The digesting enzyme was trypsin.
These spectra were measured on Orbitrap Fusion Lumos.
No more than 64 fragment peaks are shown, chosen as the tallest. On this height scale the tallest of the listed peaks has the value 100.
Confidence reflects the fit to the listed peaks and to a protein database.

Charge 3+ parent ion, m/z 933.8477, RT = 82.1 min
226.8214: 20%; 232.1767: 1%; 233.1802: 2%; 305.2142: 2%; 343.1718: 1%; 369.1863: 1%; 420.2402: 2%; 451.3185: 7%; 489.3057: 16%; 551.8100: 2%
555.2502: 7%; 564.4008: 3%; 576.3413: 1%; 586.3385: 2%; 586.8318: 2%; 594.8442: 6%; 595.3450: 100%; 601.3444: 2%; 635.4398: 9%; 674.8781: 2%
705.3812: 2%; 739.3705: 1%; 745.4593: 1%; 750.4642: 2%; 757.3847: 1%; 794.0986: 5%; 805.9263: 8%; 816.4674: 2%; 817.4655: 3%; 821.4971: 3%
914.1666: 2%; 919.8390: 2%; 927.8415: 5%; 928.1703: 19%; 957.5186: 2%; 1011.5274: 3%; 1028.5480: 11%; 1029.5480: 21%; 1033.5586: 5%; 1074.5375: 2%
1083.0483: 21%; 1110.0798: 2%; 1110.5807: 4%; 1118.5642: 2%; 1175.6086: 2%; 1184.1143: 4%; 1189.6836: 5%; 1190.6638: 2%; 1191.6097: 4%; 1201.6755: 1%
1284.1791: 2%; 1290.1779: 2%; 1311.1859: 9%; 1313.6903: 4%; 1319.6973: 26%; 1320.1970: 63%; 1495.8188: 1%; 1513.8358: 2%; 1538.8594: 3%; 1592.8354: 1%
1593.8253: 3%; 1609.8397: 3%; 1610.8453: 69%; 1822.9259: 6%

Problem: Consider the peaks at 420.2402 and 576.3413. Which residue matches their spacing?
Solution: Gap of 156.1011 observed, consistent with residue mass 156.1011 for arginine (R).

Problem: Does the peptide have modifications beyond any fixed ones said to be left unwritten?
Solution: Yes. To report: a TMTpro tag on the N-terminus and a TMTpro tag on K19.

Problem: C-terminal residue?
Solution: Lysine, written K.

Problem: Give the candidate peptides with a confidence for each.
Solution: (tmtpro)-DREGIVQVFFDPDRADALK(tmtpro)
Probability: 0.99

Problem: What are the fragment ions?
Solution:
305.2142: cleaved tag
343.1718: internal REG
369.1863: internal PDR
420.2402: b1
451.3185: y1
489.3057: y6++
551.8100: b7++
555.2502: internal PDRAD
564.4008: y2
576.3413: b2
586.3385: y8-H2O++
586.8318: y8-NH3++
595.3450: y8++
601.3444: b8++
635.4398: y3
674.8781: b9++
705.3812: b3
750.4642: y4
794.0986: y18+++
805.9263: b11++
821.4971: y5
927.8415: p-H2O+++
928.1703: p-NH3+++
1074.5375: b16-NH3++
1083.0483: b16++
1118.5642: b17++
1189.6836: y8
1201.6755: b8
1495.8188: b10
1592.8354: b11-H2O
1593.8253: b11-NH3
1610.8453: b11
1822.9259: b13